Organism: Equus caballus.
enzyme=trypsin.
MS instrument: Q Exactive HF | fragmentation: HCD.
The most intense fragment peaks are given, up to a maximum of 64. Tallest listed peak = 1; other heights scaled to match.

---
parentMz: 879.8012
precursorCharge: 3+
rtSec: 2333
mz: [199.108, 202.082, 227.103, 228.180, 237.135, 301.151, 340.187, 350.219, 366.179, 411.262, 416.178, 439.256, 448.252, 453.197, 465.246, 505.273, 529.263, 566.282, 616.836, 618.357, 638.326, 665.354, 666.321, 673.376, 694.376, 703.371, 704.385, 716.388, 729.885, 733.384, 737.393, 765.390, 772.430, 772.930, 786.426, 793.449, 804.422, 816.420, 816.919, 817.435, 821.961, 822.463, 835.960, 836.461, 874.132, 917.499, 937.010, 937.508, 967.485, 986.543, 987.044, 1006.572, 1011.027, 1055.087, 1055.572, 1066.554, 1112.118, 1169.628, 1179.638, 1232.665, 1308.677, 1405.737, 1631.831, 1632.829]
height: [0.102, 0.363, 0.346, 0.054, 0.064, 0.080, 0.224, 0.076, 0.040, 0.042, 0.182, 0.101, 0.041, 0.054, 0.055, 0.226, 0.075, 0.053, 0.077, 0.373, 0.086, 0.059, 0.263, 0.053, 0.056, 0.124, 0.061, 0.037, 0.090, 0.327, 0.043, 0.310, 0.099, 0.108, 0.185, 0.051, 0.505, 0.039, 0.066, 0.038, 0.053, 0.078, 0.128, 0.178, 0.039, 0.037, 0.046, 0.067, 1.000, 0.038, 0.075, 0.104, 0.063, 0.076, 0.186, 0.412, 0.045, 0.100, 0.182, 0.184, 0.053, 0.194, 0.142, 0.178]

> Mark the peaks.
| m/z | ion |
|---|---|
| 448.252 | y4 |
| 505.273 | y5 +G |
| 618.357 | y6 +L |
| 733.384 | y7 +D |
| 804.422 | y8 +A |
| 967.485 | y9 +Y |
| 1066.554 | y10 +V |
| 1179.638 | y11 +L |
| 1308.677 | y12 +E |
| 1405.737 | y13 +P |
| 703.371 | y13²⁺ |
| 1631.831 | y15 +PE |
| 816.420 | y15²⁺ |
| 937.010 | y17²⁺ +LK |
| 986.543 | y18²⁺ +V |
| 202.082 | b2 +SN |
| 301.151 | b3 +V |
| 416.178 | b4 +D |
| 529.263 | b5 +L |
| 666.321 | b6 +H |
| 765.390 | b7 +V |
| 1006.572 | b9 +LK |
| 1232.665 | b11 +PE |
| 616.836 | b11²⁺ |
| 729.885 | b13²⁺ +PE |
| 786.426 | b14²⁺ +L |
| 835.960 | b15²⁺ +V |
| 917.499 | b16²⁺ +Y |
| 638.326 | a6 |
| 737.393 | a7 |
| 874.132 | p-NH3³⁺ |
| 199.108 | internal-PE-CO |
| 227.103 | internal-PE |
| 237.135 | internal-HV |
| 340.187 | internal-PEL |
| 350.219 | internal-LHV |
| 366.179 | internal-DLH |
| 439.256 | internal-PELV |
| 453.197 | internal-PEPE |
| 465.246 | internal-VDLH |
| 566.282 | internal-PEPEL |
| 665.354 | internal-PEPELV |
| 816.919 | y15²⁺ M+1 |
| 836.461 | b15²⁺ M+1 |
| 937.508 | y17²⁺ M+1 |
| 987.044 | y18²⁺ M+1 |
| 1632.829 | y15 M+1 |

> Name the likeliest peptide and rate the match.
SNVDLHVLKPEPELVYADLGSSVR
Confidence: confident, 99%

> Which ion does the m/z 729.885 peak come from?
Peak m/z 729.885 -> b13²⁺: the first 13 residues (SNVDLHVLKPEPE), charge 2+.

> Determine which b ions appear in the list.
b2, b3, b4, b5, b6, b7, b9, b11, b13, b14, b15 and b16.

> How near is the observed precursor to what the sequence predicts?
Calc. m/z 879.8009, error +0.3 ppm.